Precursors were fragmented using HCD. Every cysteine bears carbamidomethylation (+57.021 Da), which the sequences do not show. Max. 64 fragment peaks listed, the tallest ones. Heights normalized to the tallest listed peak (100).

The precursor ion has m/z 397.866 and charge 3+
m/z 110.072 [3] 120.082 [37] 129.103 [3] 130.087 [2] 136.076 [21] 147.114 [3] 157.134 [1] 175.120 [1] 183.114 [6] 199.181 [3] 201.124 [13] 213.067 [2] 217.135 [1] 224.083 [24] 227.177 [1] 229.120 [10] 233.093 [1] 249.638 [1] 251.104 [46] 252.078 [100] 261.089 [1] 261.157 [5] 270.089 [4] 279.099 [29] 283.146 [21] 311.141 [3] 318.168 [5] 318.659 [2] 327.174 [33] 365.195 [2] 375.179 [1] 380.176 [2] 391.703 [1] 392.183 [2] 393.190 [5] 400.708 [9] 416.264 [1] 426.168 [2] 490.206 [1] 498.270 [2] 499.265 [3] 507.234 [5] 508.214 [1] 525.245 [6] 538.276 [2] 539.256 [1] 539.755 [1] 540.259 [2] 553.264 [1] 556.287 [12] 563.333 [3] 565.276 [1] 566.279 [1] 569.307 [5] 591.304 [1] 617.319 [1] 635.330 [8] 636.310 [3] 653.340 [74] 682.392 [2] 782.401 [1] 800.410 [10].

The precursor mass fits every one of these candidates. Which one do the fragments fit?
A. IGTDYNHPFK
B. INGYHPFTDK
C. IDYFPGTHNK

The answer is C, IDYFPGTHNK. Matching the b and y ions to the spectrum gives 2 for A, 2 for B and 13 for C.

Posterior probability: 99%
Marked peaks:
y1 +K: 147.114
y2 +N: 261.157
y4 +TH: 499.265
y5 +G: 556.287
y6 +P: 653.340
y6^2: 327.174
y7 +F: 800.410
y7^2: 400.708
y9^2 +DY: 539.755
b2 +ID: 229.120
b3 +Y: 392.183
b4 +F: 539.256
b5 +P: 636.310
y1-H2O: 129.103
y1-NH3: 130.087
y5-H2O: 538.276
y6-H2O: 635.330
y6-H2O^2: 318.168
y6-NH3^2: 318.659
y7-H2O: 782.401
y7-H2O^2: 391.703
a2: 201.124
internal DY-CO: 251.104
internal DY: 279.099
internal YF-CO: 283.146
internal YF: 311.141
internal PGTH: 393.190
internal DYF: 426.168
internal PGTHN: 507.234
imm(H): 110.072
imm(F): 120.082
imm(Y): 136.076